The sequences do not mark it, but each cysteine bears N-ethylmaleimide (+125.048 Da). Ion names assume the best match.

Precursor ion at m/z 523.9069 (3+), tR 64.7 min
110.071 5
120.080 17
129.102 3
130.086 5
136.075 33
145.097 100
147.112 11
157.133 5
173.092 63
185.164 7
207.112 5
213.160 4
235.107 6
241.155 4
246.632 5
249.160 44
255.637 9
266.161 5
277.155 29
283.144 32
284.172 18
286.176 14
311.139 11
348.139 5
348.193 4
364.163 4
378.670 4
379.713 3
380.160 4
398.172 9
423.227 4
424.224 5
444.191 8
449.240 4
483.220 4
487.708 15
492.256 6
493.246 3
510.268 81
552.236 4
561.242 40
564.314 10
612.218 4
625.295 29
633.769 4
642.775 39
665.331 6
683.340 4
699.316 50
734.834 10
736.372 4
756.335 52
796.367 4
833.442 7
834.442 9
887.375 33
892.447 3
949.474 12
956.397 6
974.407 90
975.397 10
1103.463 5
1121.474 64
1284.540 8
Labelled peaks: immonium H at 110.07, immonium F at 120.08, y1-H2O+ at 129.10, y1-NH3+ at 130.09, immonium Y at 136.08, a2+ at 145.10, y1+ at 147.11, b2+ at 173.09, y3++ at 207.11, internal-FS at 235.11, y4-H2O++ at 246.63, internal-LY-CO at 249.16, y4++ at 255.64, y2-H2O+ at 266.16, internal-LY at 277.16, internal-YF-CO at 283.14, y2+ at 284.17, b3+ at 286.18, internal-YF at 311.14, internal-ALY at 348.19, internal-PEH at 364.16, y6++ at 378.67, internal-YFS-H2O at 380.16, internal-YFS at 398.17, internal-LYF at 424.22, y7++ at 444.19, b4+ at 449.24, y8++ at 487.71, y4-H2O+ at 492.26, y4-NH3+ at 493.25, y4+ at 510.27, y9-H2O++ at 552.24, y9++ at 561.24, y5+ at 625.30, y10-H2O++ at 633.77, y10++ at 642.78, b6-H2O+ at 665.33, b6+ at 683.34, y11++ at 699.32, y12++ at 734.83, y6+ at 756.34, b7-H2O+ at 796.37, y7+ at 887.38, y8-H2O+ at 956.40, y8+ at 974.41, y9-H2O+ at 1103.46, y9+ at 1121.47, y10+ at 1284.54
Candidates, best first:
#1 TALYFSMMDPEHK	very strong, 99%
Chemical formula: C70H104N16O21S2
Calculated mass: 1568.7003 Da
Precursor error: -0.9 ppm
Explained intensity: 91%
Order not shown by the fragments: none

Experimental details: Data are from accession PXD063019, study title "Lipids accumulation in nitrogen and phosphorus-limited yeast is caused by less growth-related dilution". The study covers Yarrowia lipolytica and Rhodotorula toruloides. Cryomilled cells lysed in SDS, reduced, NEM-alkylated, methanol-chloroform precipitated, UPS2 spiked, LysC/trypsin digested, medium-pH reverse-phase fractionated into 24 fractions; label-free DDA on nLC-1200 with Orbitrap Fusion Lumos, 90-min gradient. Protease: trypsin. Fragmentation was done with HCD.